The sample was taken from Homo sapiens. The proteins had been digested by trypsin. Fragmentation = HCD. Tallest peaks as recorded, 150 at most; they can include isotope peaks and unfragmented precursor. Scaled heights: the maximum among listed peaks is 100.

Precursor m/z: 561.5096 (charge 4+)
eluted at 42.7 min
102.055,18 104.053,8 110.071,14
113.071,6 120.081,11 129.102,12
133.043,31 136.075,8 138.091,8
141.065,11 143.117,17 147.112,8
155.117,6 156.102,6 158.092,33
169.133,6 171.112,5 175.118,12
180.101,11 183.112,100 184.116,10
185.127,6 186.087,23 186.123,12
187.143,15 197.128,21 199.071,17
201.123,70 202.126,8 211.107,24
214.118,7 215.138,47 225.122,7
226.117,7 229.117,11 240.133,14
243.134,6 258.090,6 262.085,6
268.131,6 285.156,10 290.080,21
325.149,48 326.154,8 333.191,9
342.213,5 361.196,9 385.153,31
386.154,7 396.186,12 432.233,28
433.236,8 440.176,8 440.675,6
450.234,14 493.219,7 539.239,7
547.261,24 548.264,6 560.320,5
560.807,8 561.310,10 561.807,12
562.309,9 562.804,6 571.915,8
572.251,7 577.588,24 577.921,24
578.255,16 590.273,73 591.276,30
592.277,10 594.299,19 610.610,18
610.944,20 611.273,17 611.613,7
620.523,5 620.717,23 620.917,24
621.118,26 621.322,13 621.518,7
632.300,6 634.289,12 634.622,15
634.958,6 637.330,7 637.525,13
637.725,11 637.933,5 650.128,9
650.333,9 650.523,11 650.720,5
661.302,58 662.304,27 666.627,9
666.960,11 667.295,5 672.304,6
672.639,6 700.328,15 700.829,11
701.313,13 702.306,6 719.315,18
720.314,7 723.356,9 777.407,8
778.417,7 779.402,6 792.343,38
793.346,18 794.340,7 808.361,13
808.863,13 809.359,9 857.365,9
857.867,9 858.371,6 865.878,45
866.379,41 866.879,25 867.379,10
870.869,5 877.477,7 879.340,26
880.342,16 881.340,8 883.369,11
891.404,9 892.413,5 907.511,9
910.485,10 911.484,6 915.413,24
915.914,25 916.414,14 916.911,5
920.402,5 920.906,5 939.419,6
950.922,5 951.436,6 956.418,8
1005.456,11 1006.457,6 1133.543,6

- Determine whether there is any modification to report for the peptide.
  The answer is no.

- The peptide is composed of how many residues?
  19 residues.

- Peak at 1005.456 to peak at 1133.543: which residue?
  Taking the difference yields 128.087, in agreement with lysine (K), residue mass 128.095.

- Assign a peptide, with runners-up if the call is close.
  EVNAVDSEHEKNVMNDAWR
Confidence: confident, 99%
Other candidates: none close

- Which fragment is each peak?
  102.055 a1 | 104.053 immonium M | 110.071 immonium H | 158.092 y1-NH3 | 175.118 y1 | 201.123 a2 | 202.126 a2 M+1 | 211.107 b2-H2O | 229.117 b2 | 285.156 VNA internal | 325.149 b3-H2O | 326.154 b3-H2O M+1 | 342.213 KNV internal | 361.196 y2 | 396.186 b4-H2O | 432.233 y3 | 433.236 y3 M+1 | 547.261 y4 | 548.264 y4 M+1 | 577.588 y14 3+ | 577.921 y14 3+ M+1 | 578.255 y14 3+ M+2 | 610.610 y15 3+ | 610.944 y15 3+ M+1 | 611.273 y15 3+ M+2 | 611.613 y15 3+ M+3 | 634.289 y16 3+ | 634.622 y16 3+ M+1 | 634.958 y16 3+ M+2 | 661.302 y5 | 662.304 y5 M+1 | 672.304 y17 3+ | 672.639 y17 3+ M+1 | 700.328 y11 2+ | 700.829 y11 2+ M+1 | 792.343 y6 | 793.346 y6 M+1 | 808.361 y13 2+ | 808.863 y13 2+ M+1 | 809.359 y13 2+ M+2 | 857.365 y14-NH3 2+ | 857.867 y14-NH3 2+ M+1 | 858.371 y14-NH3 2+ M+2 | 865.878 y14 2+ | 866.379 y14 2+ M+1 | 866.879 y14 2+ M+2 | 867.379 y14 2+ M+3 | 891.404 y7 | 892.413 y7 M+1 | 915.413 y15 2+ | 915.914 y15 2+ M+1 | 916.414 y15 2+ M+2 | 916.911 y15 2+ M+3 | 950.922 y16 2+ | 1005.456 y8 | 1006.457 y8 M+1 | 1133.543 y9

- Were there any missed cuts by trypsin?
  Cleavage was missed after K11, for a total of 1.

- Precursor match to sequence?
  The computed m/z is 561.5091; the error is therefore +0.9 ppm.

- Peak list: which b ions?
  b2.